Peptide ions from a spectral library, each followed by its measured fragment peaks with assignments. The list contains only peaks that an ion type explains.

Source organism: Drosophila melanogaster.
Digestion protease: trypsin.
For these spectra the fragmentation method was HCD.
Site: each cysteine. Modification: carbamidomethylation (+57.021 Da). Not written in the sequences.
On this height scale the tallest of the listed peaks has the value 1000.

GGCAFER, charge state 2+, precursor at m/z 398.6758
112.088 -> 28 [imm(R-NH3)]
115.051 -> 94 [b2]
120.082 -> 1000 [imm(F)]
133.044 -> 276 [imm(C(cam))]
158.093 -> 36 [y1-NH3]
175.120 -> 242 [y1]
247.087 -> 32 [a3]
275.082 -> 88 [b3]
304.163 -> 54 [y2]
451.232 -> 279 [y3]
522.270 -> 490 [y4]
682.301 -> 98 [y5]
Certainty: 0.98